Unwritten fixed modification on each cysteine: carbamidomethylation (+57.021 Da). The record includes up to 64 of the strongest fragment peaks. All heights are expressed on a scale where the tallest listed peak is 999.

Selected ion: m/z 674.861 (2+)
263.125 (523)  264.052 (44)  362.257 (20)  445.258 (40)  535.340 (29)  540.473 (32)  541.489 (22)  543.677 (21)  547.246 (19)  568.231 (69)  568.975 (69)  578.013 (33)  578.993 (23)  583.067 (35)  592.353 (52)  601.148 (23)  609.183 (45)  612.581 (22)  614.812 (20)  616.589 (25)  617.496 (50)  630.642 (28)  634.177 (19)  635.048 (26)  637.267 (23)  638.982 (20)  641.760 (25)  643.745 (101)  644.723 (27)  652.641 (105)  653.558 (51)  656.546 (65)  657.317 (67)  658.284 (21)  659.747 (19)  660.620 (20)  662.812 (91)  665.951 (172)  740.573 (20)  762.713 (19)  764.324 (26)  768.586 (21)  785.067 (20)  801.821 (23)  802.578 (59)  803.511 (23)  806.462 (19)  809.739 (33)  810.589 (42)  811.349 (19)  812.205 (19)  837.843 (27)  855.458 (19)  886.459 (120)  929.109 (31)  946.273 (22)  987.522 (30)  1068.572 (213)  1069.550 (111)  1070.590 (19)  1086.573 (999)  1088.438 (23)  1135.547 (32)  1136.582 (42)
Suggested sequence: VISYPLENAVPF
Probability correct: 60%
Precursor neutral mass: 1347.707 Da
Fragment assignments: 886.459 = y8; 1136.582 = y10; 987.522 = b9; 1086.573 = b10; 445.258 = b4-H2O; 1068.572 = b10-H2O; 1069.550 = b10-NH3

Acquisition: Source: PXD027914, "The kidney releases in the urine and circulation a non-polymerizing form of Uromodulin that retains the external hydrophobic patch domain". The sample derives from Homo sapiens. Recorded for this sample: method: Orbitrap Fusion Lumos, chymotrypsin digest, CID. The proteins had been digested by chymotrypsin. Fragmentation was done with CID.